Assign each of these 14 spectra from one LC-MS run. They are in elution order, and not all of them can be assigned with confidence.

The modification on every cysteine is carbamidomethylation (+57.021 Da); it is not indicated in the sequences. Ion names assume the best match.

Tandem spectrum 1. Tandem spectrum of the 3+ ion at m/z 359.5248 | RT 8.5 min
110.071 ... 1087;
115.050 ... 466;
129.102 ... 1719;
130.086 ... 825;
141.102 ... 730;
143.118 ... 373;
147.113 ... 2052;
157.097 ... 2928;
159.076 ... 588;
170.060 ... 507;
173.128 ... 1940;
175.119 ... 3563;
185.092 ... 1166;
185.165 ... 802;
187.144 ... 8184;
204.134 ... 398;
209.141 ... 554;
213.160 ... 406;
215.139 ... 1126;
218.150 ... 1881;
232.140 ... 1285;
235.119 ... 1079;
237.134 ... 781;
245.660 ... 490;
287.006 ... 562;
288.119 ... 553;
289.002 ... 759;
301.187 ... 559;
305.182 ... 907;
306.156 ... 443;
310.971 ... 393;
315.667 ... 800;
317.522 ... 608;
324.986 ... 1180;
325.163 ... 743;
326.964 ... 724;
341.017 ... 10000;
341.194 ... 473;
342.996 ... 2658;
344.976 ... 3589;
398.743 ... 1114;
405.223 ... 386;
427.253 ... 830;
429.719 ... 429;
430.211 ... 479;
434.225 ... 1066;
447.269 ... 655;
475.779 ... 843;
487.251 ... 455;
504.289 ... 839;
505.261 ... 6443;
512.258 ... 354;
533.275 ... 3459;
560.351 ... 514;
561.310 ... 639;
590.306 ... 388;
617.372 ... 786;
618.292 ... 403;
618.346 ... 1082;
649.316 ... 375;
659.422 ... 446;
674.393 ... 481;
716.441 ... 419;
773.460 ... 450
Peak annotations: -
Plausible peptides: no peptide assigned
Measured neutral mass: 1075.553 Da

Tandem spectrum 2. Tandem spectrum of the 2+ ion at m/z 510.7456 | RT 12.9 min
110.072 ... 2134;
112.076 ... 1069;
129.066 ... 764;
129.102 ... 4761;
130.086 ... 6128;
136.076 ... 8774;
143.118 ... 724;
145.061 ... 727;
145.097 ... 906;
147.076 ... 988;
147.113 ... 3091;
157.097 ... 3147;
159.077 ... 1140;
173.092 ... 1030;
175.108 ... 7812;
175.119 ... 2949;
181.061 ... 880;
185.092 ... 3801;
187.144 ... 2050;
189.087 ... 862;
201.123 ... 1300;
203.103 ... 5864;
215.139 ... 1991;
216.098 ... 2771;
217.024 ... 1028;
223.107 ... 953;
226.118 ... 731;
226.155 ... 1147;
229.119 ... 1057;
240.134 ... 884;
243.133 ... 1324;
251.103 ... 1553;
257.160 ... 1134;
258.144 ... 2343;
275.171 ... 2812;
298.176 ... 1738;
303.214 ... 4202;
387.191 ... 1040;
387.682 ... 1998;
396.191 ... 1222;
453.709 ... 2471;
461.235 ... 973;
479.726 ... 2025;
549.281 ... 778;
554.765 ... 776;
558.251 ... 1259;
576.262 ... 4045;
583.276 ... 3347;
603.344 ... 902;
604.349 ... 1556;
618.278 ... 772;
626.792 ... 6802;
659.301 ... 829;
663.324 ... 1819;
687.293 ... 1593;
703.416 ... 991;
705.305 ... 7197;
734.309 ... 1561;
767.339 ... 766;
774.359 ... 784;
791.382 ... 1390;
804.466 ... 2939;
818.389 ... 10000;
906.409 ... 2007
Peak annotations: -
Plausible peptides: not identified
Measured neutral mass: 1019.477 Da

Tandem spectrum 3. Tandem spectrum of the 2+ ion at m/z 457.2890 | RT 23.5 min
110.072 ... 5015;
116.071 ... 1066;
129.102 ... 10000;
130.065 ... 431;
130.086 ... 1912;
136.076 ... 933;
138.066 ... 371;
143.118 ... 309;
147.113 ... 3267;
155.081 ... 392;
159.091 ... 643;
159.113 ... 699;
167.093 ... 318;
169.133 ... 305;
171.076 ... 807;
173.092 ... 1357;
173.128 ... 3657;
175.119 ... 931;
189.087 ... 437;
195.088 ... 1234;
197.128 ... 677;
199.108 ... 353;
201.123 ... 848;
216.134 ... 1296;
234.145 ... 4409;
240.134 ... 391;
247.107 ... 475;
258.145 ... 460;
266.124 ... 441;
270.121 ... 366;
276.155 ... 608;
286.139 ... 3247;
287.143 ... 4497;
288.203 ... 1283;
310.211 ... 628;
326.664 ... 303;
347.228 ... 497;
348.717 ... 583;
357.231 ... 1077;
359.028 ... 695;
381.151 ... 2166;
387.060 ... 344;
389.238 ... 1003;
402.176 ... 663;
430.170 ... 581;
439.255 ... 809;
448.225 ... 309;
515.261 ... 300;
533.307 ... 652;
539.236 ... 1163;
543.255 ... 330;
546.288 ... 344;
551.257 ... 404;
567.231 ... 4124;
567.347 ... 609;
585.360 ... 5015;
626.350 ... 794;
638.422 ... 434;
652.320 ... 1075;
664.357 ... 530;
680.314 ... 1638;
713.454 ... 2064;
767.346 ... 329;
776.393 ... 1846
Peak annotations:
- y_1, 147.113
- y_2, 276.155
- y_3, 389.238
- y_5, 585.360
- y_6, 713.454
- y_6++, 357.231
- b_2, 201.123
- b_6, 638.422
- y_1-H2O, 129.102
- y_1-NH3, 130.086
- y_2-H2O, 258.145
- y_5-H2O, 567.347
- y_6-NH3++, 348.717
- a_2, 173.128
- int PVL, 310.211
- int PVLE, 439.255
Plausible peptides:
1. SLKPVLEK	highly likely
Elemental formula: C42H76N10O12
From protein: protein disulfide-isomerase (A0A0F7SW28)
Position in protein: 170-177
Measured neutral mass: 912.563 Da
Likely interfering peptide: HGADWISK (2+, m/z 457.23): b_2 195.088, y_2 234.145, b_3 266.124, y_3 347.228, b_4 381.151, y_4 533.307, b_5 567.231, b_6 680.314, b_7 767.346, y_7 776.393

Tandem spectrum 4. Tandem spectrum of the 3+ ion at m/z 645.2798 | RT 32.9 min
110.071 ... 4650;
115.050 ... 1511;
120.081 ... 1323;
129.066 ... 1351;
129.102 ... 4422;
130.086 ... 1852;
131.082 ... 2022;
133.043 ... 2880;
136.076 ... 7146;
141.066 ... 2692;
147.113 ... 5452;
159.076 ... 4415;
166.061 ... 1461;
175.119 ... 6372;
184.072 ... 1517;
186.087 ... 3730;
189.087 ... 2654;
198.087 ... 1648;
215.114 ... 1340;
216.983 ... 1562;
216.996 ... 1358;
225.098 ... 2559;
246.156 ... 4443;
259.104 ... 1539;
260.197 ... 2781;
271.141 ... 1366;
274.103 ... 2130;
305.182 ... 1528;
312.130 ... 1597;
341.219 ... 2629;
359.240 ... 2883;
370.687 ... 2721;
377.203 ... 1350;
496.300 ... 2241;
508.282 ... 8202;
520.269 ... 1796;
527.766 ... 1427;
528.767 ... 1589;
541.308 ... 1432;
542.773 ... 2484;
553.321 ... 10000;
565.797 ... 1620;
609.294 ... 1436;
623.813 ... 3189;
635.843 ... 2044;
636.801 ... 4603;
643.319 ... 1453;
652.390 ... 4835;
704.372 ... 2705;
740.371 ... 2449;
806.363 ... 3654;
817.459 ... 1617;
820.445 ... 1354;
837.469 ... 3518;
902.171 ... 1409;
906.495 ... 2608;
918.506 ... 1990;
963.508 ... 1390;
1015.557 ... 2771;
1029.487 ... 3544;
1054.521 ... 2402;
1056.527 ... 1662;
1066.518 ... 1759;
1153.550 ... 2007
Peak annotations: -
Plausible peptides: no confident match
Measured neutral mass: 1932.818 Da

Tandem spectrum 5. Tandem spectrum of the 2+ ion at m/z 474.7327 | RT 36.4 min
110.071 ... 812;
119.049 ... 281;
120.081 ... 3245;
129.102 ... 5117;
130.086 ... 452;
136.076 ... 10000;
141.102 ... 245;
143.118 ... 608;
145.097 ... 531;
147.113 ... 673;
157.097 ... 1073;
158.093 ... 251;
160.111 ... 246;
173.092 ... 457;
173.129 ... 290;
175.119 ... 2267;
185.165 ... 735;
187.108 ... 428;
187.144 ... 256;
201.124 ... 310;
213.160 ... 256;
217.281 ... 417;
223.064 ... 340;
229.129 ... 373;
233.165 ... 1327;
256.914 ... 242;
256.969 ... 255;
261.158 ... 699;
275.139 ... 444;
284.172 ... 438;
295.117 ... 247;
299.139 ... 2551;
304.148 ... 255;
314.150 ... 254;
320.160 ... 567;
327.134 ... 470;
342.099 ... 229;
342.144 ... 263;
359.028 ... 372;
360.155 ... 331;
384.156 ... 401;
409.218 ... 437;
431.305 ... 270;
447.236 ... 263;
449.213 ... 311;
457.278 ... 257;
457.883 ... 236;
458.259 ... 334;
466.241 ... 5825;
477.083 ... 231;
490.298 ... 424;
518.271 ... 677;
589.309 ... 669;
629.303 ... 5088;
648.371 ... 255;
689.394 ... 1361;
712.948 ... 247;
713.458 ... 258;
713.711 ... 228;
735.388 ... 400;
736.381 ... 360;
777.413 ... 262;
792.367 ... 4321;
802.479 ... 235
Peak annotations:
- y_1, 175.119
- y_3, 409.218
- y_4, 466.241
- y_5, 629.303
- y_6, 792.367
- b_2, 157.097
- b_3, 320.160
- y_1-NH3, 158.093
- y_2-NH3, 229.129
- y_4-NH3, 449.213
- a_2, 129.102
- int YY-CO, 299.139
- int YY, 327.134
- int YYG, 384.156
- Imm-Y, 136.076
Plausible peptides:
1. GVYYGYAR	highly likely
Elemental formula: C45H61N11O12
From protein: riboflavin kinase (A0A0F7SJA8)
Position in protein: 78-85
Measured neutral mass: 947.451 Da

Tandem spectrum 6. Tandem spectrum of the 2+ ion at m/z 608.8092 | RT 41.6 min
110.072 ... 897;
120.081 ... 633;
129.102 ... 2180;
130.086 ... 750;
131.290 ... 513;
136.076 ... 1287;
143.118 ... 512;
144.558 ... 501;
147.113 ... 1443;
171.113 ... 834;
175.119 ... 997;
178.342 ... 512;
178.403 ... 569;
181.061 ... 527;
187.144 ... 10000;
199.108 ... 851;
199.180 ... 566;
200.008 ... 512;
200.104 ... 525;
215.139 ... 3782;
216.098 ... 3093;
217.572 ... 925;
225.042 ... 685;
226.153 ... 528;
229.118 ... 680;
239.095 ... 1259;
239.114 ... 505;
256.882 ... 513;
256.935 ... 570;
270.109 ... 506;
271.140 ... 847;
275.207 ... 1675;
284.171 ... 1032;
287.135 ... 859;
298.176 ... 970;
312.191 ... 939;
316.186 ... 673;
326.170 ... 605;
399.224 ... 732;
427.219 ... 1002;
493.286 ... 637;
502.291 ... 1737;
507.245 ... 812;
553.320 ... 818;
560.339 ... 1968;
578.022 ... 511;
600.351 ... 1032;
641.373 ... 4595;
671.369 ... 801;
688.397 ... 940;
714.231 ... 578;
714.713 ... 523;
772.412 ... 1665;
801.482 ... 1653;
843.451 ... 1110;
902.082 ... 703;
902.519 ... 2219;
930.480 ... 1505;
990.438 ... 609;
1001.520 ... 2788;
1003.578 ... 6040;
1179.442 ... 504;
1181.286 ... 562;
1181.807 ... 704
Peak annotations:
- y_1, 175.119
- y_7, 641.373
- y_8, 772.412
- y_9, 843.451
- y_10, 930.480
- y_11, 1001.520
- b_2, 216.098
- b_3, 287.135
- b_3-NH3, 270.109
Plausible peptides:
1. SQASAMPALAGGR	highly likely
Elemental formula: C49H85N17O17S
From protein: Kinesin-like protein (A0A0F7SVB4)
Position in protein: 901-913
Measured neutral mass: 1215.604 Da
Likely interfering peptide: TLTTLQGLDKK (2+, m/z 609.36): y_1 147.113, b_2 215.139, y_2 275.207, b_3 316.186, y_5 560.339, y_6 688.397, y_7 801.482, y_9 1003.578

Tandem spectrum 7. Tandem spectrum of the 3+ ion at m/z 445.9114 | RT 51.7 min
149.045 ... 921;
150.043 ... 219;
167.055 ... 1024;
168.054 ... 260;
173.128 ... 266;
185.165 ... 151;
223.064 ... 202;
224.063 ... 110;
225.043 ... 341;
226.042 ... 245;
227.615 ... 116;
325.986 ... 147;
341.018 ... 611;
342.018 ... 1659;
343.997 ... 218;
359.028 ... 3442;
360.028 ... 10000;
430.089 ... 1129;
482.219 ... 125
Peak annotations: -
Plausible peptides: unidentified
Measured neutral mass: 1334.712 Da

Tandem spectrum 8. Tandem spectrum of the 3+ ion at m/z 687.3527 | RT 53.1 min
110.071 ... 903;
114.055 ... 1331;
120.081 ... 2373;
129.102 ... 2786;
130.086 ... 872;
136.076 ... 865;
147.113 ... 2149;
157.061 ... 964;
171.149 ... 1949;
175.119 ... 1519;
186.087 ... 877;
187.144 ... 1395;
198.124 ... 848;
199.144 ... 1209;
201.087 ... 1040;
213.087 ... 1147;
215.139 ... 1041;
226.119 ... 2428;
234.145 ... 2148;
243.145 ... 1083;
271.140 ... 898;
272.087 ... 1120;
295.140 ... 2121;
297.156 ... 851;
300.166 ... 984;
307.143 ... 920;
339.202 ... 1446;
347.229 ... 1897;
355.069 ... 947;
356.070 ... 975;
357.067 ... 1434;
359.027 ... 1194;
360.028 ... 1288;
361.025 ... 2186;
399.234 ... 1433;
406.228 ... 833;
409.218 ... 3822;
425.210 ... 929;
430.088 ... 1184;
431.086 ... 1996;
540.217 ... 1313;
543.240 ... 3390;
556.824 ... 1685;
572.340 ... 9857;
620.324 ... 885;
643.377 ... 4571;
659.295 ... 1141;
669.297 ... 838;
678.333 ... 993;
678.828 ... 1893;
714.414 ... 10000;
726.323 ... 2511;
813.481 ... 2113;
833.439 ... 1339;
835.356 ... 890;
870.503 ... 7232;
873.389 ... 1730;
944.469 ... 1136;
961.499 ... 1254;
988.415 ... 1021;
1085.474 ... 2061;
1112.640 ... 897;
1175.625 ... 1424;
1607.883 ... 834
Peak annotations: -
Plausible peptides: unknown
Measured neutral mass: 2059.036 Da

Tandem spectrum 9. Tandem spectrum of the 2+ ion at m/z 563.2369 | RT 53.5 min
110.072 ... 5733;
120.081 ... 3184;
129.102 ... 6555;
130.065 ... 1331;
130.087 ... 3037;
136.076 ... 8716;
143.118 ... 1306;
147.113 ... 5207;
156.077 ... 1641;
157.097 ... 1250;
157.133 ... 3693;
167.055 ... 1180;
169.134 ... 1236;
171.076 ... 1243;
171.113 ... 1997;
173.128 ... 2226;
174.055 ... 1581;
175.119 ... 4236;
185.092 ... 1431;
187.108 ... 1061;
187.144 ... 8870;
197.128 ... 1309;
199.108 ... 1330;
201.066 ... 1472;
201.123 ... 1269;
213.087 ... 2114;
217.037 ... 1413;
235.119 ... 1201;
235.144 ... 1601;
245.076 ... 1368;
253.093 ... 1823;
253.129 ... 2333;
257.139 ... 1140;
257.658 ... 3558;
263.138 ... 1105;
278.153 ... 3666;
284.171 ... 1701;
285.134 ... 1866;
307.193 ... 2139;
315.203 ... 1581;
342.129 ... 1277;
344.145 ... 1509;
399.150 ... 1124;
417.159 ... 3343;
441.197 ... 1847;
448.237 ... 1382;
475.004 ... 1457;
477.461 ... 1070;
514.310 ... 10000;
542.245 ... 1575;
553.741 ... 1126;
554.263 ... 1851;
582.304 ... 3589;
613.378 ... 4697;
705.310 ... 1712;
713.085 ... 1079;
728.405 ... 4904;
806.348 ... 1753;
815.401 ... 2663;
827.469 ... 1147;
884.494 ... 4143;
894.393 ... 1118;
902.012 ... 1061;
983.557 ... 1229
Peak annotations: -
Plausible peptides: not identified
Measured neutral mass: 1124.459 Da

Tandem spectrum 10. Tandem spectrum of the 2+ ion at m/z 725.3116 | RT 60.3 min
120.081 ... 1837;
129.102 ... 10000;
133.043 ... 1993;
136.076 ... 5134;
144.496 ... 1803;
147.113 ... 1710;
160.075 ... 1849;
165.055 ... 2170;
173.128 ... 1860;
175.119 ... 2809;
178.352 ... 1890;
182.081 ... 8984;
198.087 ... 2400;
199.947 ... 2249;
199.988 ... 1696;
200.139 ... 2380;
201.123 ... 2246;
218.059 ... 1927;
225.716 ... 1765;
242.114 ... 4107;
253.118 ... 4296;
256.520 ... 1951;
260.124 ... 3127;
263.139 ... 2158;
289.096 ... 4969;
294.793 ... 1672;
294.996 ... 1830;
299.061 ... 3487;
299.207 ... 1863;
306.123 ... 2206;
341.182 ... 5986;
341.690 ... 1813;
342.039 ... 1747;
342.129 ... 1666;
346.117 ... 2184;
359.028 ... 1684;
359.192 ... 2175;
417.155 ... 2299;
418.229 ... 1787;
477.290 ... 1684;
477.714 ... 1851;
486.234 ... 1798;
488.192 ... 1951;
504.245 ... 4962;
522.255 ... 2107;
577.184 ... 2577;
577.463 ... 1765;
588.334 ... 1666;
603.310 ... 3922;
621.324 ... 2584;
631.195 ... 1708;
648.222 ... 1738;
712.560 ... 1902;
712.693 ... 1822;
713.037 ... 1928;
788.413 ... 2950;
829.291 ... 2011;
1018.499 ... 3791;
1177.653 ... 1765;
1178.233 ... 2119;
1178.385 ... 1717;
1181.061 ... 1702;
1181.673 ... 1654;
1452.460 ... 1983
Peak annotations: -
Plausible peptides: unknown
Measured neutral mass: 1448.609 Da

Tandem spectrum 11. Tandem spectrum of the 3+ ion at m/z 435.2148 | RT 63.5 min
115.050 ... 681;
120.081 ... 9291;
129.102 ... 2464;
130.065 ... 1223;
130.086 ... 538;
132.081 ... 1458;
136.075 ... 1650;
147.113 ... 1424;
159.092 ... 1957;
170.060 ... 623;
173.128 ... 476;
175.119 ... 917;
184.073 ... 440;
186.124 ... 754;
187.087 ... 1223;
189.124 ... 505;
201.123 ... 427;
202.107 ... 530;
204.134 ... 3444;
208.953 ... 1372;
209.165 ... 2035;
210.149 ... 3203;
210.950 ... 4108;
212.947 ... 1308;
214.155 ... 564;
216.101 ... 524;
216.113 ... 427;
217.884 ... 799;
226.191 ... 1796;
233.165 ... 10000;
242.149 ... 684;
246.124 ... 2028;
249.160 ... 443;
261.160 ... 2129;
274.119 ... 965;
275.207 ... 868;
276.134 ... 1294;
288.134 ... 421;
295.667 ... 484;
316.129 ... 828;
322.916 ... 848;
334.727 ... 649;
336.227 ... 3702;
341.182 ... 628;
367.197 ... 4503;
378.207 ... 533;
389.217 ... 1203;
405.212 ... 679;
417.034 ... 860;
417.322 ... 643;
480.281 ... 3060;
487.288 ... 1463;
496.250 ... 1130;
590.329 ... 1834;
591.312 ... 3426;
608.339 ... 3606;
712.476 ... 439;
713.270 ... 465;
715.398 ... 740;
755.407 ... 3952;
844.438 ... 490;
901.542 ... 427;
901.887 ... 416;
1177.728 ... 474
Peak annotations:
- y_1, 147.113
- y_2, 275.207
- y_4, 487.288
- y_6, 715.398
- y_7, 844.438
- b_2, 274.119
- y_1-H2O, 129.102
- y_1-NH3, 130.086
- a_2, 246.124
- Imm-W, 159.092
Plausible peptides:
1. SWWEVEPDKK	highly likely
Elemental formula: C61H86N14O18
From protein: Phospholipase/carboxyhydrolase (A0A0F7SUK0)
Position in protein: 73-82
Measured neutral mass: 1302.623 Da

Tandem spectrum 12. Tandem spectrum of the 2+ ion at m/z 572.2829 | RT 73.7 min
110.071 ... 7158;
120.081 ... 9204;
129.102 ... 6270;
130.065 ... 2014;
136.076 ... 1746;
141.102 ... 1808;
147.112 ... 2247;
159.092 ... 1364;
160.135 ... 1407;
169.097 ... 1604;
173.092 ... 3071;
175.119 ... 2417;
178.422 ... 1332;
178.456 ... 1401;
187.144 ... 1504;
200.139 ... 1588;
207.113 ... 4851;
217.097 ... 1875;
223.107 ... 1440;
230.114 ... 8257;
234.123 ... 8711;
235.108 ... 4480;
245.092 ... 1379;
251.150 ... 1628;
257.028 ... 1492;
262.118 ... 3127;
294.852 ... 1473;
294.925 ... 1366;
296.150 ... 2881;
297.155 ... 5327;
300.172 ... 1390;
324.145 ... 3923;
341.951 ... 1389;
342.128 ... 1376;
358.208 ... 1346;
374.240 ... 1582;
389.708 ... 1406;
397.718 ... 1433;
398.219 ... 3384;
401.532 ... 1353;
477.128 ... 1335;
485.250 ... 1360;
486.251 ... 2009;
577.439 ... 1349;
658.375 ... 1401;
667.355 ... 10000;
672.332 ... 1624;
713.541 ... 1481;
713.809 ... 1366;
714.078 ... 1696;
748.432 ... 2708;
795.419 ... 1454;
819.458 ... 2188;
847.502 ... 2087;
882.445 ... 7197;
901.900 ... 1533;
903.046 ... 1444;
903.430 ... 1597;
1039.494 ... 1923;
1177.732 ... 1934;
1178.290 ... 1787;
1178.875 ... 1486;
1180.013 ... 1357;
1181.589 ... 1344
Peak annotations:
- y_1, 175.119
- y_5, 667.355
- y_6, 795.419
- y_7, 882.445
- b_2, 262.118
- b_2-NH3, 245.092
- a_2, 234.123
- Imm-F, 120.081
Plausible peptides:
1. NFSQPFFTR	more likely than not
Measured neutral mass: 1142.551 Da

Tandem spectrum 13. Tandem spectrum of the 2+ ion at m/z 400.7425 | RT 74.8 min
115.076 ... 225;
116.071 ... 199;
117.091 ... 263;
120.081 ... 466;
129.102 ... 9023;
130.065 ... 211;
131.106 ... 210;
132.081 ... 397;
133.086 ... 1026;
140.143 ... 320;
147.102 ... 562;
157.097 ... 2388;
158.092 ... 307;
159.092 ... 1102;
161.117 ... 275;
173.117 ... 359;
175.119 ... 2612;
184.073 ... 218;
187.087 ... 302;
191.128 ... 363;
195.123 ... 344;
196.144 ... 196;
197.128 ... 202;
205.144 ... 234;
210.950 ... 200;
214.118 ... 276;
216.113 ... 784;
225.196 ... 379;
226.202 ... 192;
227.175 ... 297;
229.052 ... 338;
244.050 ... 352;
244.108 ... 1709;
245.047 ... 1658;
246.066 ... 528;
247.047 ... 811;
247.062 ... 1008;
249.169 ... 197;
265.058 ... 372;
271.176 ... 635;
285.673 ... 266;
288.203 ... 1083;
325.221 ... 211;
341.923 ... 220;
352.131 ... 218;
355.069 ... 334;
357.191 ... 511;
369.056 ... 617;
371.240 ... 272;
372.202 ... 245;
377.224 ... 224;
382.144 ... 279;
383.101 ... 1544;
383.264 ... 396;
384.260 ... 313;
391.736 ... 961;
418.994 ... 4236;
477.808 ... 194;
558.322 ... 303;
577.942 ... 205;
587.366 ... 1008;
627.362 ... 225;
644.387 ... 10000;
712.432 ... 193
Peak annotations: -
Plausible peptides: none found
Measured neutral mass: 799.470 Da

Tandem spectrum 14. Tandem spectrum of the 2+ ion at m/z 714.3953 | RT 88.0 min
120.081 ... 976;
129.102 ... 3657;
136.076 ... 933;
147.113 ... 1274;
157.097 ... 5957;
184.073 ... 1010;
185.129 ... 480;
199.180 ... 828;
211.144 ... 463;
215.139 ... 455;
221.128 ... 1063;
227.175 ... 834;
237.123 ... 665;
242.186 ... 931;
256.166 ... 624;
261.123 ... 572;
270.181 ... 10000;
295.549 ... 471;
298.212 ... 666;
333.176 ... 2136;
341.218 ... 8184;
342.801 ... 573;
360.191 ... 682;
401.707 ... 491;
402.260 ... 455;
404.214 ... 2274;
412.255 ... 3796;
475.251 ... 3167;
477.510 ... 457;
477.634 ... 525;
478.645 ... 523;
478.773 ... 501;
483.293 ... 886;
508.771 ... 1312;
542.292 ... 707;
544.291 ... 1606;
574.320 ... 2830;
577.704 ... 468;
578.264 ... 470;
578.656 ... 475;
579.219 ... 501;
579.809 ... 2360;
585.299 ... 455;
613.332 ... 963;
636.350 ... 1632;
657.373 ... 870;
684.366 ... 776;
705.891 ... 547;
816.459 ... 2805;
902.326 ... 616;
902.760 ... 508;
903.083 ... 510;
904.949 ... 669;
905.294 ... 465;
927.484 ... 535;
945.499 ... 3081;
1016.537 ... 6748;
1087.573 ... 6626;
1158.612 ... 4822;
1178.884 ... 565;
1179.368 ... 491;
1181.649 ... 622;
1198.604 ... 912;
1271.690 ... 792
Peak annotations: -
Plausible peptides: none found
Measured neutral mass: 1426.776 Da

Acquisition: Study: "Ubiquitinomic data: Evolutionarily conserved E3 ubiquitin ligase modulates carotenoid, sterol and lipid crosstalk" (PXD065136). Sample species: Phaffia rhodozyma. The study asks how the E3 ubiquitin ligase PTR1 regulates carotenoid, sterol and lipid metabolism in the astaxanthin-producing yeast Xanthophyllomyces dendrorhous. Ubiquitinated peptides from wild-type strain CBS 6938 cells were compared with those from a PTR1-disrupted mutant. Recorded for this sample: strain: CBS 6938; material: cells; time: 12 h culture; extract: K-ε-GG ubiquitin remnant peptide enrichment. Proteins were cut into peptides with trypsin. Data were collected with HCD fragmentation on Q Exactive HF-X.